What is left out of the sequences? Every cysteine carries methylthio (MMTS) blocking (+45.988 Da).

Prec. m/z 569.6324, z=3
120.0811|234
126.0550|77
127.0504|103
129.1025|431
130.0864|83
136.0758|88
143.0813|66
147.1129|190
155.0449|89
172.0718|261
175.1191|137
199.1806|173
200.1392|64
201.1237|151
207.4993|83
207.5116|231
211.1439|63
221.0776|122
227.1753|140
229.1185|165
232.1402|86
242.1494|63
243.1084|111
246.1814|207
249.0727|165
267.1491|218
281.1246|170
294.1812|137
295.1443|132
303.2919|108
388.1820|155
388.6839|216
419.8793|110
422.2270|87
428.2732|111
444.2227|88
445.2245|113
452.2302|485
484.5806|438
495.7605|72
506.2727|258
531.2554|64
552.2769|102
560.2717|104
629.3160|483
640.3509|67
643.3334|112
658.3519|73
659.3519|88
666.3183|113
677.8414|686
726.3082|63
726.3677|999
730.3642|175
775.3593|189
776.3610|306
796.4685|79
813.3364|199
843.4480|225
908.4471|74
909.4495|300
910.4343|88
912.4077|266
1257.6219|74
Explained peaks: y1 at 175.1191; y3 at 428.2732; y5 at 640.3509; y8^2 at 531.2554; y10 at 1257.6219; y10^2 at 629.3160; y11^2 at 677.8414; y12^2 at 726.3677; y12^3 at 484.5806; b2 at 143.0813; internal PPV at 294.1812; imm. Y at 136.0758
Top candidate: AAIPPPVYEEPDRPR - confident, 99%
Formula: C77H119N21O23; Error: -2.0 ppm; Matched intensity: 29%; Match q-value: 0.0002; Species: Mus musculus; Precursor neutral mass: 1705.875 Da; Residues whose order the peaks leave open: P6-V7, Y8-E10, P11-D12, R13-P14

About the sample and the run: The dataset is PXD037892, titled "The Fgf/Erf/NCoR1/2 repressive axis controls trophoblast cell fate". Source organism: Mus musculus. The sample: strain: TSGFP trophoblast stem cell line; material: trophoblast stem cells; genotype: Tbl1x-3xFlag overexpression; treatment: PD0325901; dose: 3 µM; extract: anti-FLAG co-immunoprecipitation of nuclear extract, on-bead digest; method: Q Exactive HF. The proteins had been digested by trypsin. The technique used to fragment the peptides was HCD.